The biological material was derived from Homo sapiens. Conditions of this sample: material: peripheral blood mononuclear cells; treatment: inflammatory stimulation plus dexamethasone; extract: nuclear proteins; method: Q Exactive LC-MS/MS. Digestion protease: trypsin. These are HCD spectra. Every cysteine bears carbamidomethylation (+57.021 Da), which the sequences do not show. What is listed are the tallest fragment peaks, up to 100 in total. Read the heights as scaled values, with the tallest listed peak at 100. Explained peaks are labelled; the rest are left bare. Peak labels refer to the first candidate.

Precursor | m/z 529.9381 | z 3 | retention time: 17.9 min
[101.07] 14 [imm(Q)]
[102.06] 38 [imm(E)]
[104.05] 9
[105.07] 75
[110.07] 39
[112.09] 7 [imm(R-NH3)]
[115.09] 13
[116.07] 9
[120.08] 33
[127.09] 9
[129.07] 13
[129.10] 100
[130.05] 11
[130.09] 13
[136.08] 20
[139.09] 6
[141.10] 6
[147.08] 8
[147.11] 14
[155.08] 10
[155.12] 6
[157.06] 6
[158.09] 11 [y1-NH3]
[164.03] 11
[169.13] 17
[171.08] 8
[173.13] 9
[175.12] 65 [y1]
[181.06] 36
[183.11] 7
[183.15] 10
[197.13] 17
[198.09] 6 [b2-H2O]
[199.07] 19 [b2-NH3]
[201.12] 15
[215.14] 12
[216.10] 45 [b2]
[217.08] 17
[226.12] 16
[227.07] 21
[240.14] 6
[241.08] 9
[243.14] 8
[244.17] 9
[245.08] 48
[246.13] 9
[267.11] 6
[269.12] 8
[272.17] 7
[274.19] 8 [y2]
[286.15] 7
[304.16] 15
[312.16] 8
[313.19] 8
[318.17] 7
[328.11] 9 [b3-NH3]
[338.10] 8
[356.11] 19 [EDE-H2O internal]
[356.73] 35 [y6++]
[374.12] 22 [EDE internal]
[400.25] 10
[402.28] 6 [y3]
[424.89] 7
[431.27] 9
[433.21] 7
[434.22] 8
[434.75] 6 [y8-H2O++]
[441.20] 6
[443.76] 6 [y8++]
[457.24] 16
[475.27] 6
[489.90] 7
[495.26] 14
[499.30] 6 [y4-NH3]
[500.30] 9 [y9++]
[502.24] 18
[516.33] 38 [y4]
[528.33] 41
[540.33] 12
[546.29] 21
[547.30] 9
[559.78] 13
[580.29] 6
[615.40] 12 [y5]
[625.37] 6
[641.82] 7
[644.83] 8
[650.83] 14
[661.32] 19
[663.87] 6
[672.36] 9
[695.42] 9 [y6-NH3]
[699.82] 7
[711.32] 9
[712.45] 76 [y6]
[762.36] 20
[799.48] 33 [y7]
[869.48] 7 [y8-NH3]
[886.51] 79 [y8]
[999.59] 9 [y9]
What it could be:
1. SQEDEISSPVNKVR | very high
PTMs: none
Elemental formula: C65H110N20O26
Theoretical neutral mass: 1586.7900 Da
Precursor error: +1.5 ppm
Bond coverage: 10 of 13
Measured neutral mass: 1586.792 Da
Order not shown by the fragments: S1-Q2, E3-E5